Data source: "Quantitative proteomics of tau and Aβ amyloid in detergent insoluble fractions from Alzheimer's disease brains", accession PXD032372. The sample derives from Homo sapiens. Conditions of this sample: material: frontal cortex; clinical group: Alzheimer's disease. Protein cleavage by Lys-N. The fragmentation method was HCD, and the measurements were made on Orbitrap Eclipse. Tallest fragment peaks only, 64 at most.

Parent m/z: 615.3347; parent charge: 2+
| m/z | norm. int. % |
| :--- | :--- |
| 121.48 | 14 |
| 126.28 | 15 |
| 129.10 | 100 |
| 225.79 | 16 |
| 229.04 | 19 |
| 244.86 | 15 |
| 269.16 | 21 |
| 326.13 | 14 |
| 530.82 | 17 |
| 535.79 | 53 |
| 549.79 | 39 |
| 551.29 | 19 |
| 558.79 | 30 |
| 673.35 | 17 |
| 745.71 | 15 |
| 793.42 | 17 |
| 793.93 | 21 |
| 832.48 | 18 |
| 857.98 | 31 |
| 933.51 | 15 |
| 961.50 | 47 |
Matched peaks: y2 +HL 269.16, y9^2 551.29, b7 832.48, b8 +E 961.50, b9^2 +H 549.79
Best candidate: KFLRASEEHL
Estimated confidence: highly likely
PTMs: none
Chemical formula: C55H88N16O16
Monoisotopic mass: 1228.6564 Da
Precursor error: -1.3 ppm
Intensity explained: 26%
Cleavages seen: 4 of 9
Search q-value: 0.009
Residues whose order the peaks leave open: F2-E7